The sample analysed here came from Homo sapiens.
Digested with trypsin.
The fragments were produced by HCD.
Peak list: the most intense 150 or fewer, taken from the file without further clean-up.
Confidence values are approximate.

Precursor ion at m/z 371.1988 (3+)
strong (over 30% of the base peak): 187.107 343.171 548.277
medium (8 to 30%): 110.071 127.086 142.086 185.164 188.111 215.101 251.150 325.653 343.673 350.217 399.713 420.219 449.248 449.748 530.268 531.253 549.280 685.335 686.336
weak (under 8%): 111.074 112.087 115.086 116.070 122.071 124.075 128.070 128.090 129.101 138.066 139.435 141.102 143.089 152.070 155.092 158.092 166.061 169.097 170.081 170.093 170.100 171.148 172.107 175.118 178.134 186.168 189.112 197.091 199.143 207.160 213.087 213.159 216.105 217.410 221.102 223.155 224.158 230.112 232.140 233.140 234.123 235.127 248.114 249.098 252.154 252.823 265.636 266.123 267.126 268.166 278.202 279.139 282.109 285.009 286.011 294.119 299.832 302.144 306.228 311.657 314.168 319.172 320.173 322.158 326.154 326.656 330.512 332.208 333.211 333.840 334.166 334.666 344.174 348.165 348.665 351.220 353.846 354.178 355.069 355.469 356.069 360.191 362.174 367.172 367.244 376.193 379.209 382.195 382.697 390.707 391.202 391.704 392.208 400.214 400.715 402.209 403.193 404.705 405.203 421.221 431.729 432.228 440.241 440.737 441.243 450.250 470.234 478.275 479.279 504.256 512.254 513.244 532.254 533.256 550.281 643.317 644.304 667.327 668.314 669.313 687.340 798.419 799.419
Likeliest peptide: DVVLHQTSGR
Estimated probability: 99%
Other contenders: n/a
Mods: none
Theoretical neutral mass: 1110.5782 Da
Precursor mass error: -3.2 ppm
Taxon: Homo sapiens
Neutral mass: 1110.575 Da
Order not fixed by the main ion series: D1-V2
Fragment annotation:
187.107  a2
343.171  y6^2
548.277  y5
110.071  imm. H
420.219  y4
685.335  y6
343.673  y6^2 isotope
399.713  y7^2
449.248  y8^2
251.150  int. LH
215.101  b2
549.280  y5 isotope
531.253  y5-NH3
350.217  int. VLH
530.268  y5-H2O
185.164  int. VL-CO
449.748  y8^2 isotope
686.336  y6 isotope
188.111  a2 isotope
400.214  y7^2 isotope
266.123  int. HQ
319.172  y3
334.166  y6-H2O^2
421.221  y4 isotope
344.174  y6^2 2nd isotope
391.202  y7-NH3^2
175.118  y1
223.155  int. LH-CO
532.254  y5-NH3 isotope
158.092  y1-NH3
265.636  y5-H2O^2
351.220  int. VLH isotope
798.419  y7
334.666  y6-H2O^2 isotope
232.140  y2
213.159  int. VL
252.154  int. LH isotope
379.209  int. LHQ
390.707  y7-H2O^2
402.209  y4-H2O
687.340  y6 2nd isotope
171.148  int. VV-CO
550.281  y5 2nd isotope
440.241  y8-H2O^2
668.314  y6-NH3
111.074  imm. H isotope
450.250  y8^2 2nd isotope
216.105  b2 isotope
302.144  y3-NH3
400.715  y7^2 2nd isotope
186.168  int. VL-CO isotope
112.087  imm. R-NH3
320.173  y3 isotope
799.419  y7 isotope
478.275  int. VLHQ
230.112  int. QT
669.313  y6-NH3 isotope
403.193  y4-NH3
314.168  b3
189.112  a2 2nd isotope
533.256  y5-NH3 2nd isotope
199.143  int. VV
667.327  y6-H2O
267.126  int. HQ isotope
391.704  y7-NH3^2 isotope
392.208  y7-NH3^2 2nd isotope
367.172  int. HQT
299.832  y8^3
197.091  b2-H2O
224.158  int. LH-CO isotope